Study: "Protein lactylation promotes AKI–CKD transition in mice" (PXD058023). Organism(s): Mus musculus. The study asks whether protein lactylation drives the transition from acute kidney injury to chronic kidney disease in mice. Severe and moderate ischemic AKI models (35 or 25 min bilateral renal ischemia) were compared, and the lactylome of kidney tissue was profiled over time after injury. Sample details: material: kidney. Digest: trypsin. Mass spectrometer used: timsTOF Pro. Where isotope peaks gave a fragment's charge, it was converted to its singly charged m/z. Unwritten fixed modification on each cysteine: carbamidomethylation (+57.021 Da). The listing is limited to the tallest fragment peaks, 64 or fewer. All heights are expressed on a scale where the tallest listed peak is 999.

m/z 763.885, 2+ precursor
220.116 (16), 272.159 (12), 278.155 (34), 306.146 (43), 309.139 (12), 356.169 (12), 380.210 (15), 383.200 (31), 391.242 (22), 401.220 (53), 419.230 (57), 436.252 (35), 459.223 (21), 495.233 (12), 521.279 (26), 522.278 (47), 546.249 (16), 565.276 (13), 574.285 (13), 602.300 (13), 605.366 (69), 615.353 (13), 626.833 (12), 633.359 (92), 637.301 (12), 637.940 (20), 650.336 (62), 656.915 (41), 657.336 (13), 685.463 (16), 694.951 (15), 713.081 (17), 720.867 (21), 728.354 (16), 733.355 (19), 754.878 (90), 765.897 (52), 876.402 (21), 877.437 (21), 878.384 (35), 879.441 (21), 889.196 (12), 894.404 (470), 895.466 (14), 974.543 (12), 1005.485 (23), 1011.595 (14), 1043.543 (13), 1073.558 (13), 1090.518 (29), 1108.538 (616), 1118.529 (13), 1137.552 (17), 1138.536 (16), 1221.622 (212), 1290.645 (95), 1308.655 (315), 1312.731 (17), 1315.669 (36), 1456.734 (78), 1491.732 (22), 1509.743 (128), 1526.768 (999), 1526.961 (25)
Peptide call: AFSLK[+86.0368]EDQMLMK
Assignment confidence: 0.90
Theoretical neutral mass: 1525.7520 Da; Explained intensity: 78%; Bonds covered: 9 of 11; Organism: Mus musculus; Neutral mass: 1525.755 Da
Identified fragments: y2 = 278.155, b3 = 306.146, y3 = 391.242, b4-H2O = 401.220, b4 = 419.230, y4 = 522.278, y9-H2O++ = 602.300, a5 = 605.366, b5-H2O = 615.353, b5 = 633.359, y5 = 650.336, y11++ = 728.354, precursor-H2O++ = 754.878, y7-H2O = 876.402, b7 = 877.437, y7 = 894.404, b8 = 1005.485, y8-H2O = 1090.518, y8 = 1108.538, b9-H2O = 1118.529, y9 = 1221.622, y10-H2O = 1290.645, y10 = 1308.655, precursor = 1526.768